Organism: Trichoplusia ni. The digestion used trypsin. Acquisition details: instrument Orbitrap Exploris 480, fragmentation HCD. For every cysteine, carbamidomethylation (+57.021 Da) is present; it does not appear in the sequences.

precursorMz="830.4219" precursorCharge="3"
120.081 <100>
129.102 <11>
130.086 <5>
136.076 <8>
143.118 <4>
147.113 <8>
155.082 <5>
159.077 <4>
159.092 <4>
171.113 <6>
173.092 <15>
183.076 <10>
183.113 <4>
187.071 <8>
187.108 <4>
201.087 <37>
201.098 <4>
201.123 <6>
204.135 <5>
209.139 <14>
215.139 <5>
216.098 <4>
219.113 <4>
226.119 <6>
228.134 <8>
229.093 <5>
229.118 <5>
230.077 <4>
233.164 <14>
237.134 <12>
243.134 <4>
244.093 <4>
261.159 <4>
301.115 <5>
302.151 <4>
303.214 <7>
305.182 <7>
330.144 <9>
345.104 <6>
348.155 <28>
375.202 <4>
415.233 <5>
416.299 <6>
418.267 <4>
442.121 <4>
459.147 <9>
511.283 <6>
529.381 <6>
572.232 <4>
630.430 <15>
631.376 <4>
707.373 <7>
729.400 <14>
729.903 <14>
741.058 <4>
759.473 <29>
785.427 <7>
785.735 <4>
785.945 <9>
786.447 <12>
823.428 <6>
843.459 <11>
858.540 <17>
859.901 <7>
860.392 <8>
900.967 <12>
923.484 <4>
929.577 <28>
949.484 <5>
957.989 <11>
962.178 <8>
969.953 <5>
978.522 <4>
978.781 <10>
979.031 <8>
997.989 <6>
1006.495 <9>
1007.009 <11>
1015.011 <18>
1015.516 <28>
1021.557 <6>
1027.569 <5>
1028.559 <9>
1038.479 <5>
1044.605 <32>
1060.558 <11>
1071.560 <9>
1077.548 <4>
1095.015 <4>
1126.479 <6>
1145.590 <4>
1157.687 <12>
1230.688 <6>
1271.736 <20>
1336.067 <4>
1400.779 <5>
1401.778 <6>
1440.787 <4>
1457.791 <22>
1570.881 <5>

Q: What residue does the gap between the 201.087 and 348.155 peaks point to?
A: gap=147.068; residue=phenylalanine (F); residue mass=147.068

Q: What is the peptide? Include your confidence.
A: EAFLNNDDLGENLDAVETLIRK
Confidence in the match: 0.99

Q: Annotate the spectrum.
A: 120.081 [immonium F]; 129.102 [y1-H2O]; 130.086 [y1-NH3]; 143.118 [internal-LG-CO]; 147.113 [y1]; 159.077 [internal-GE-CO]; 171.113 [internal-LG]; 173.092 [a2]; 183.076 [b2-H2O]; 187.071 [internal-GE]; 201.087 [b2]; 201.098 [internal-NN-CO]; 201.123 [internal-DL-CO]; 215.139 [internal-TL]; 216.098 [internal-EN-CO]; 219.113 [internal-AF]; 228.134 [internal-LN]; 229.093 [internal-NN]; 229.118 [internal-DL]; 230.077 [internal-ND]; 233.164 [internal-FL-CO]; 244.093 [internal-EN]; 261.159 [internal-FL]; 301.115 [internal-GEN]; 303.214 [y2]; 330.144 [b3-H2O]; 345.104 [internal-NDD]; 348.155 [b3]; 375.202 [internal-FLN]; 416.299 [y3]; 459.147 [internal-NNDD]; 529.381 [y4]; 630.430 [y5]; 729.400 [y13 2+]; 729.903 [y13 2+ isotope]; 759.473 [y6]; 785.945 [y14 2+]; 786.447 [y14 2+ isotope]; 843.459 [y15 2+]; 858.540 [y7]; 900.967 [y16 2+]; 929.577 [y8]; 949.484 [y17-NH3 2+]; 957.989 [y17 2+]; 1006.495 [y18-NH3 2+]; 1015.011 [y18 2+]; 1015.516 [y18 2+ isotope]; 1027.569 [y9-NH3]; 1044.605 [y9]; 1071.560 [y19 2+]; 1157.687 [y10]; 1271.736 [y11]; 1400.779 [y12]; 1401.778 [y12 isotope]; 1457.791 [y13]; 1570.881 [y14]

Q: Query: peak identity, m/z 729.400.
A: m/z 729.400 = y13 2+; the last 13 residues (GENLDAVETLIRK), charge 2+.

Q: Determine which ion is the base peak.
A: m/z 120.081 is due to immonium F, that is, the immonium ion of phenylalanine.

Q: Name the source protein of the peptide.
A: Spectrin beta chain, non-erythrocytic 1 isoform X1 (LOC113507246, A0A7E5WZP3), residues 2715 to 2736.

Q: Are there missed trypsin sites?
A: 1 found, after R21.